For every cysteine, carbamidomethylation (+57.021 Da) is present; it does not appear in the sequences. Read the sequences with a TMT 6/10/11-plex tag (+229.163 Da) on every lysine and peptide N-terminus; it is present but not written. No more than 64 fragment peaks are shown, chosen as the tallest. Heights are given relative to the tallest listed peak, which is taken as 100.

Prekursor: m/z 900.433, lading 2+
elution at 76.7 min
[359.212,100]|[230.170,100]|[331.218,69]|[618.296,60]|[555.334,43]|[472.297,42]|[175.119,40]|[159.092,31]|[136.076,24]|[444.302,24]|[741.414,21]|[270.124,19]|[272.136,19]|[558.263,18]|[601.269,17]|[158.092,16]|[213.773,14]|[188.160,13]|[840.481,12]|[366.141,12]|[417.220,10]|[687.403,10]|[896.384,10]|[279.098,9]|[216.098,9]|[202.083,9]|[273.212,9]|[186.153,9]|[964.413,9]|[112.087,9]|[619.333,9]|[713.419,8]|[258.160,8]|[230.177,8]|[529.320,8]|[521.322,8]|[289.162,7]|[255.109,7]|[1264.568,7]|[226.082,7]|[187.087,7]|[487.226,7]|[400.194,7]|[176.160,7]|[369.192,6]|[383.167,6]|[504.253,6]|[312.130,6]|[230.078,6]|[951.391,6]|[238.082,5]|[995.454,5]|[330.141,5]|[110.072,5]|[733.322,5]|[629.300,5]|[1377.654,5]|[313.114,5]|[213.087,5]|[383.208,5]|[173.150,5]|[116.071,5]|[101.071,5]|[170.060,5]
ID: ELM[Oxidation]WVYDNSQNR - firm
Modified residues: oxidation on M3
Elemental formula: C75[13C]4H119N20[15N]O25S
Monoisotopic mass: 1798.8511 Da
Bond coverage: 11 of 11
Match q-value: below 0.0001
Taxon: Drosophila melanogaster
Neutral mass: 1798.851 Da
Order taken from the database: none
Peak annotations: 359.21 = b1, 230.17 = intact tag, 331.22 = a1, 618.30 = y5, 555.33 = b3-CH4SO, 472.30 = b2, 175.12 = y1, 159.09 = imm. W, 136.08 = imm. Y, 444.30 = a2, 741.41 = b4-CH4SO, 272.14 = y2-NH3, 601.27 = y5-NH3, 158.09 = y1-NH3, 840.48 = b5-CH4SO, 417.22 = y3, 896.38 = y7, 279.10 = internal YD, 216.10 = internal SQ, 202.08 = internal NS, 112.09 = imm. R-NH3, 619.33 = b3, 289.16 = y2, 1264.57 = y10-CH4SO, 487.23 = y4-NH3, 400.19 = y3-NH3, 504.25 = y4, 312.13 = internal NSQ-H2O, 230.08 = internal DN, 995.45 = y8, 330.14 = internal NSQ, 733.32 = y6, 1377.65 = y11-CH4SO, 101.07 = imm. Q

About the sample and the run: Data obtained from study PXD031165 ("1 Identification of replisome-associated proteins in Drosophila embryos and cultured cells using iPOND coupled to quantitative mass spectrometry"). Taxon: Drosophila melanogaster. Conditions of this sample: material: whole embryos; time: 3-5 h after egg laying (post-MZT); extract: iPOND streptavidin pull-down of EdU-labelled nascent chromatin; multiplexed conditions: EdU pulse and thymidine chase replicates. Proteins were proteolysed with trypsin. Spectra were acquired by HCD fragmentation.